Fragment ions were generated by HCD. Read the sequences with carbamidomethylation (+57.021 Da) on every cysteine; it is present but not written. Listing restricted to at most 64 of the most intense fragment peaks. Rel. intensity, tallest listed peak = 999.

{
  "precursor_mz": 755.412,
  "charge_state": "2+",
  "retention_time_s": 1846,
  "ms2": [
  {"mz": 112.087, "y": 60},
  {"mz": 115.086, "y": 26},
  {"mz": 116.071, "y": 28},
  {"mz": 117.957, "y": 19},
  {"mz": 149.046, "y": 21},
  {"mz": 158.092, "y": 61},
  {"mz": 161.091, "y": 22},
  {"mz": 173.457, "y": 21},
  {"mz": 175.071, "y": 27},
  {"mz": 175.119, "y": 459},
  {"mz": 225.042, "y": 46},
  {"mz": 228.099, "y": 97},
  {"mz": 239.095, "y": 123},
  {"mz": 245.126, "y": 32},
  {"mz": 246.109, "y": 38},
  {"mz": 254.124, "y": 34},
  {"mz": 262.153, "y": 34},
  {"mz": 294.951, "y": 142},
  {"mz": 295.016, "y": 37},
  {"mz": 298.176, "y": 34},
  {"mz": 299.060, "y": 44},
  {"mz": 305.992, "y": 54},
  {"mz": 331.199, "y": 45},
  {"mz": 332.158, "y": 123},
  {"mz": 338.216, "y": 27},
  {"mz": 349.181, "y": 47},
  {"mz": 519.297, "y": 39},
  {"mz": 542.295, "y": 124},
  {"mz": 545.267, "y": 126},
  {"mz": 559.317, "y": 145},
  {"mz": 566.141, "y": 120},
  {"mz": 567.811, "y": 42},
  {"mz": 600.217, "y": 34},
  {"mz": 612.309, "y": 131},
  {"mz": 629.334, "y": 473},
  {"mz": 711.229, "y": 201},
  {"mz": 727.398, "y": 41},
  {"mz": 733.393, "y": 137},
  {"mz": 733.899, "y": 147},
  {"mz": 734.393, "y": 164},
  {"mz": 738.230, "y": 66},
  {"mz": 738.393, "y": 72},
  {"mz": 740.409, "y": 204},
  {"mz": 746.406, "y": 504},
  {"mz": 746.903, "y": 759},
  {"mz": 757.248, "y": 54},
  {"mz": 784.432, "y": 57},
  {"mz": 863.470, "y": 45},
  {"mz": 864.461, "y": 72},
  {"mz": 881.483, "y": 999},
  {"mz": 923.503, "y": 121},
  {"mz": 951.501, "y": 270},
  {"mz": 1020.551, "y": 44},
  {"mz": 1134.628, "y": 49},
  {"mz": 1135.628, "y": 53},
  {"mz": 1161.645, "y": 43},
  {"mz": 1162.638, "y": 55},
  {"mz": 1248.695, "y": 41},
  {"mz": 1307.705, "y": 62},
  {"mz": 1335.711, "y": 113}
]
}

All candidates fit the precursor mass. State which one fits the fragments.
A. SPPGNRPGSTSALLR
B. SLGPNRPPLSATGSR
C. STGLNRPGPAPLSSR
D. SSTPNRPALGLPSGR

Choice C, STGLNRPGPAPLSSR. b and y ions matched: 2 for A, 3 for B, 13 for C and 3 for D.

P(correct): 0.99
Fragment annotation: 175.119 y1+; 262.153 y2+; 349.181 y3+; 559.317 y5+; 727.398 y7+; 784.432 y8+; 881.483 y9+; 519.297 y10++; 246.109 b3+; 629.334 b6+; 951.501 b10+; 1161.645 b12+; 1335.711 b14+; 158.092 y1-NH3+; 245.126 y2-NH3+; 332.158 y3-NH3+; 542.295 y5-NH3+; 863.470 y9-H2O+; 864.461 y9-NH3+; 1020.551 y10-NH3+; 567.811 y11-NH3++; 228.099 b3-H2O+; 612.309 b6-NH3+; 161.091 a2+; 923.503 a10+; 1307.705 a14+; 746.406 prec-H2O++; 746.903 prec-NH3++; 175.071 SS internal; 298.176 PLS internal; 112.087 immonium R-NH3; 1162.638 b12+ iso1